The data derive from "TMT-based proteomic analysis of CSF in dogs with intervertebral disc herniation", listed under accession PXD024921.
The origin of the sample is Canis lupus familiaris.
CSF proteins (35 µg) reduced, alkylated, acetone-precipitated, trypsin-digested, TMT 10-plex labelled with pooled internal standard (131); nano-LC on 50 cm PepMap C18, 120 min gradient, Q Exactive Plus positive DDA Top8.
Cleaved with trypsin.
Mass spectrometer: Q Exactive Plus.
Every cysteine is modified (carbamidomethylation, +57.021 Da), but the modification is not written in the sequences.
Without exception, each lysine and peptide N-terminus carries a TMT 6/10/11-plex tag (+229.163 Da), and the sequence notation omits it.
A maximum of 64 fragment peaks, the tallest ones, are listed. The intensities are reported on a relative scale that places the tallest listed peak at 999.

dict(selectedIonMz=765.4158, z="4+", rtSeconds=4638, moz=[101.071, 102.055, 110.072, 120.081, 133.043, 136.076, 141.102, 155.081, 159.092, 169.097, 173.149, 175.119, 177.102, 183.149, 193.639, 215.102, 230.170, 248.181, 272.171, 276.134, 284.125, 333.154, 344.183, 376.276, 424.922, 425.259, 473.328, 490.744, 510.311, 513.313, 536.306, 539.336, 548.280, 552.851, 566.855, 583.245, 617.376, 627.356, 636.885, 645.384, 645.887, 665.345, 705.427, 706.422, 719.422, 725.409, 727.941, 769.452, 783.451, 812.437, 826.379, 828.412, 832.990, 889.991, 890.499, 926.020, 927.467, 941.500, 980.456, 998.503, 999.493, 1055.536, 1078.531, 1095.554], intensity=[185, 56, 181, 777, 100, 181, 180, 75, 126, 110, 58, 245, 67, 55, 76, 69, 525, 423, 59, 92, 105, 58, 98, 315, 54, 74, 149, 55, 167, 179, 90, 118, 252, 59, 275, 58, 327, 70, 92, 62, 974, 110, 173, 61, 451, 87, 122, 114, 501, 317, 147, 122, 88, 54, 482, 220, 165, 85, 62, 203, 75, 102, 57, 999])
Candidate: TKTETITGFQVDAIPAN(deam)GQNPIQR
Match probability: 0.98
Runners-up: none
Elemental formula: C128[13C]8H222N34[15N]2O43 | Calculated monoisotopic mass: 3057.6501 Da | Precursor mass error: -5.2 ppm | Bonds covered: 16 of 23 | Neutral mass: 3057.634 Da | Order taken from the database: T1-T5, G18-Q19, P21-Q23
Peak labels:
- y(1), 175.119
- y(4), 513.313
- y(5), 627.356
- y(7), 812.437
- y(8), 927.467
- y(9), 998.503
- y(10), 1095.554
- y(10)++, 548.280
- b(5)++, 510.311
- b(6)++, 566.855
- b(7)++, 617.376
- b(8)++, 645.887
- b(9)++, 719.422
- b(10)++, 783.451
- b(11)++, 832.990
- b(12)++, 890.499
- b(13)++, 926.020
- y(10)-NH3, 1078.531
- b(8)-H2O++, 636.885
- internal-PA-CO, 141.102
- internal-PA, 169.097
- internal-VD, 215.102
- internal-FQ, 276.134
- internal-PAN(deam), 284.125
- internal-GFQ, 333.154
- internal-ETI, 344.183
- internal-PAN(deam)GQN, 583.245
- imm. Q, 101.071
- imm. E, 102.055
- imm. F, 120.081
- intact tag, 230.170